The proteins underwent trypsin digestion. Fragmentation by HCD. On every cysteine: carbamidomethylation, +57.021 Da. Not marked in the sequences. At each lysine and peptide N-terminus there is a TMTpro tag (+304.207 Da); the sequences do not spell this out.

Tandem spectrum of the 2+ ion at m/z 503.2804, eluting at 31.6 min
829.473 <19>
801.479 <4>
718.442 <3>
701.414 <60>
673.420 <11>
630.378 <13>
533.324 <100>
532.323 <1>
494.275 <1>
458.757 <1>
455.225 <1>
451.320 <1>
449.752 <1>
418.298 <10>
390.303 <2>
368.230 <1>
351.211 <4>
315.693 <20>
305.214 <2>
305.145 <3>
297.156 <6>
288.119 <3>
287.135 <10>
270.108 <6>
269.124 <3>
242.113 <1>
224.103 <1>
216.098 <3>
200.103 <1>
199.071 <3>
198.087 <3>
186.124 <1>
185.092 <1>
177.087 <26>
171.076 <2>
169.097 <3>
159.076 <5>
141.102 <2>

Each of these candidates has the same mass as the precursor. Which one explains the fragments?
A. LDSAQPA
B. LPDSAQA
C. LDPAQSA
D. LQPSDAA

Option C.

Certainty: strong, 95%
Explained peaks: 141.10 int PA-CO, 159.08 y2-H2O+, 169.10 int PA, 177.09 y2+, 198.09 int QS-H2O, 200.10 int AQ, 216.10 int QS, 287.14 y3-H2O+, 288.12 y3-NH3+, 297.16 int PAQ, 305.15 y3+, 305.21 cleaved tag, 390.30 a1+, 418.30 b1+, 455.23 y5-H2O+, 494.28 precursor-H2O++, 533.32 b2+, 630.38 b3+, 673.42 a4+, 701.41 b4+, 801.48 a5+, 829.47 b5+